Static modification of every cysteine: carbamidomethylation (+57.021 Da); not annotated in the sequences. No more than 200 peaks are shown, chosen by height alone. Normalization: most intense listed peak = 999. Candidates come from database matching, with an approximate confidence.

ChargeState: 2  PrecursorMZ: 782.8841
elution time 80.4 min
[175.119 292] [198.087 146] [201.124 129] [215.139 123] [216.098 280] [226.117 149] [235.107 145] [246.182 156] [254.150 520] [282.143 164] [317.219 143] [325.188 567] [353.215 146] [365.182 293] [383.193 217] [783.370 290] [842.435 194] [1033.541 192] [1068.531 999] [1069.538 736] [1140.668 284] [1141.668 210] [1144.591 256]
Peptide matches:
1. [Gln->pyro-Glu]-QAVTNPENTFYAVK (prob. 0.90)
Modified residues: cyclisation to pyroglutamate on the N-terminus | Elemental formula: C71H105N17O23 | Calculated monoisotopic mass: 1563.7569 Da | Matched intensity: 62% | Cleavages seen: 6 of 13 | From protein: Chaperone, heat shock protein 70 (dnaK, B5YMV8) | Residues: 94-107 | Observed mass: 1563.754 Da | Residues the ladder does not order: Q1-V3, P6-E7, N8-Y11, V13-K14
Identified fragments:
* 198.087 = internal TN-H2O
* 201.124 = internal VT
* 216.098 = internal TN
* 235.107 = internal YA
* 246.182 = y2
* 254.150 = a3
* 282.143 = b3
* 317.219 = y3
* 365.182 = b4-H2O
* 383.193 = b4
* 842.435 = y7
* 1068.531 = y9
* 1069.538 = y9 isotope

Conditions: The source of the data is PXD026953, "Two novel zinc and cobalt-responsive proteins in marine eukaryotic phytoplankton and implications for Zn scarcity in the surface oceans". Sample details: organism: Thalassiosira pseudonana; strain: CCMP1335; material: whole cells; treatment: cobalt added (no zinc); time: log phase; medium: EDTA-buffered trace metal seawater medium. Digestion of the proteins employed trypsin. Data were collected on Q Exactive.